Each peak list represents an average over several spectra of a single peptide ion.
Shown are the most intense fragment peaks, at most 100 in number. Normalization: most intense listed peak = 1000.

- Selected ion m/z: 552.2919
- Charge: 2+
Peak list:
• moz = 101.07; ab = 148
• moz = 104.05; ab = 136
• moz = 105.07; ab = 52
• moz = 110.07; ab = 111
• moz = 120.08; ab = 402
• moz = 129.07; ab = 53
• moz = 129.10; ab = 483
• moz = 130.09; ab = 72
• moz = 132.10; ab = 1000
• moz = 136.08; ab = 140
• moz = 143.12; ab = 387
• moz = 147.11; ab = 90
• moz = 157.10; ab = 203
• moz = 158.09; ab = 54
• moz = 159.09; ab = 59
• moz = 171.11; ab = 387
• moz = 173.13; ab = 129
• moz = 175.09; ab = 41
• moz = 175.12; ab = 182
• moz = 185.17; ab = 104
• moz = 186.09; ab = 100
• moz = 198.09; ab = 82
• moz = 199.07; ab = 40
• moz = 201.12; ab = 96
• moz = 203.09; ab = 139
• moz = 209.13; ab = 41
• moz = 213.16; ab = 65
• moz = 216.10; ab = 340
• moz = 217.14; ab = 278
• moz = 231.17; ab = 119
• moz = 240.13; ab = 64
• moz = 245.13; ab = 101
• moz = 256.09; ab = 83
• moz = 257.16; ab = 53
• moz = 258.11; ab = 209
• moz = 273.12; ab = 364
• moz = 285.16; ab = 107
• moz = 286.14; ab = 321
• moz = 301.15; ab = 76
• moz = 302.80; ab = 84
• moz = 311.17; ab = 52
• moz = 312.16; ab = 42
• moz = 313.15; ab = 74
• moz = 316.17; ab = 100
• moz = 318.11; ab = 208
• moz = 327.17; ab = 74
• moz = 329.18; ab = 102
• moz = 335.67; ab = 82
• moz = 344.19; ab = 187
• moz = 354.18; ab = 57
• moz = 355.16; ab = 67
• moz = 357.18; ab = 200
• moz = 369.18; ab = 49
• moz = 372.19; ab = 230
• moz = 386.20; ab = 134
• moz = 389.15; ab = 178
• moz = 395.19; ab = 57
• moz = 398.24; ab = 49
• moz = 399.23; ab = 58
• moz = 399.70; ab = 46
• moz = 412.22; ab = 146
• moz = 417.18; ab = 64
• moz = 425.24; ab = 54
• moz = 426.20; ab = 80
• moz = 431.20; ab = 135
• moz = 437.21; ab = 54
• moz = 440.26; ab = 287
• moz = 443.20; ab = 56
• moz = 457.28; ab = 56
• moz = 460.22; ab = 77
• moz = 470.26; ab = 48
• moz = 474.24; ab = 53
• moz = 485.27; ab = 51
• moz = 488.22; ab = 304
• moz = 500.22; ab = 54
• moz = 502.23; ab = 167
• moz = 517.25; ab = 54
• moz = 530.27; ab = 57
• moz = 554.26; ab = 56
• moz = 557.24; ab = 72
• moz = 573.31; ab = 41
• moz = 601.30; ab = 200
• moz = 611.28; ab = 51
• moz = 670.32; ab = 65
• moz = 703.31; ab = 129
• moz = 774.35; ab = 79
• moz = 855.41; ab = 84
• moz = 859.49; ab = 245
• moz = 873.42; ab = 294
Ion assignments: y1 132.10, a2 143.12, b2 171.11, int(SQG) 273.12, b3 286.14, b5 488.22, b9 873.42, int(SQGV) 372.19, int(ADA) 258.11, int(DAM) 318.11, b6 601.30, b4 357.18, int(ADAM) 389.15, immonium Q 101.07, immonium M 104.05, int(DAML) 431.20, int(LSQG) 386.20, y2 231.17, int(QGV) 285.16, a4 329.18, int(AML) 316.17, b9-H2O 855.41, a5 460.22, b7-H2O 670.32, y2-H2O 213.16, y4-NH3 399.23, y5-H2O 485.27, y4-H2O 398.24, a6 573.31
Peptide candidates: {"VADAMLSQGVI": "almost certain"}
Mods: none; Chemical formula: C47H82N12O16S; Intensity explained: 47%

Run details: Sample species: Escherichia coli. Fragmentation = HCD.